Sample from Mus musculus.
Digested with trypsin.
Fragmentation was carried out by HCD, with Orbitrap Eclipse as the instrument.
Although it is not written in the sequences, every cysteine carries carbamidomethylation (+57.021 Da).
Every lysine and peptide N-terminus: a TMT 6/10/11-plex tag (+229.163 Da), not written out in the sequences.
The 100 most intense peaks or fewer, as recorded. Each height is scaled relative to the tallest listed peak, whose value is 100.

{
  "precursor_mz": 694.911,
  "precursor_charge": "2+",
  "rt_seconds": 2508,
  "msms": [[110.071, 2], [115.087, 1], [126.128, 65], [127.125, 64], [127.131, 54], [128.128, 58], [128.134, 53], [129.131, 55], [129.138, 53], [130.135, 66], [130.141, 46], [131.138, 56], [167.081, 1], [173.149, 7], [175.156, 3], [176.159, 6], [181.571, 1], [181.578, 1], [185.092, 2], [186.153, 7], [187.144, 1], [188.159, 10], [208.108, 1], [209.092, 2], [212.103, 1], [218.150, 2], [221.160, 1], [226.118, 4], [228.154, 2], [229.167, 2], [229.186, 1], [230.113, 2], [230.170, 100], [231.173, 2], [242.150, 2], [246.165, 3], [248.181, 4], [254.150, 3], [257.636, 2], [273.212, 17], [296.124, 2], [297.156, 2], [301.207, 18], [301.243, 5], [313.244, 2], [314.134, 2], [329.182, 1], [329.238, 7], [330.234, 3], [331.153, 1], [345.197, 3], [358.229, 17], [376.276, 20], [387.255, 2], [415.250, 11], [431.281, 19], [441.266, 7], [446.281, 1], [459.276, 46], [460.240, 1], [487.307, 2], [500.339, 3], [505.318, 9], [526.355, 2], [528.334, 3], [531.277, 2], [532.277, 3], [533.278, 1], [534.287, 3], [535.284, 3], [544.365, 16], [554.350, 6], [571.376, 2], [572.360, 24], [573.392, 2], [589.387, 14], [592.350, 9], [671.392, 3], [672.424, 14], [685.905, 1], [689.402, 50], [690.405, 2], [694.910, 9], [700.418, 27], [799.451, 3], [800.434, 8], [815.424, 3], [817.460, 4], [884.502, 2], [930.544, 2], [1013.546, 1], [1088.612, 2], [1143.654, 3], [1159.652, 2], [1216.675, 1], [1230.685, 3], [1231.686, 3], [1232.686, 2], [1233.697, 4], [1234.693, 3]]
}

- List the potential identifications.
  * AGTLQPSEK (confidence 99%)

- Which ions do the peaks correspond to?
  126.13 [tag reporter] | 127.13 [tag reporter] | 127.13 [tag reporter] | 128.13 [tag reporter] | 128.13 [tag reporter] | 129.13 [tag reporter] | 129.14 [tag reporter] | 130.14 [tag reporter] | 130.14 [tag reporter] | 131.14 [tag reporter] | 167.08 [int(PS-18)] | 185.09 [int(PS)] | 226.12 [int(QP)] | 230.17 [tag ion] | 231.17 [tag ion iso1] | 242.15 [int(LQ)] | 273.21 [a1] | 296.12 [int(PSE-18)] | 301.21 [b1] | 314.13 [int(PSE)] | 330.23 [a2] | 358.23 [b2] | 376.28 [y1] | 431.28 [a3] | 441.27 [b3-18] | 459.28 [b3] | 487.31 [y2-18] | 505.32 [y2] | 544.37 [a4] | 554.35 [b4-18] | 572.36 [b4] | 592.35 [y3] | 671.39 [y4-18] | 672.42 [a5] | 685.91 [parent-18(2+)] | 689.40 [y4] | 690.41 [y4 iso1] | 694.91 [parent(2+)] | 700.42 [b5] | 799.45 [y5-18] | 800.43 [y5-17] | 817.46 [y5] | 884.50 [b7] | 930.54 [y6] | 1013.55 [b8] | 1088.61 [y8]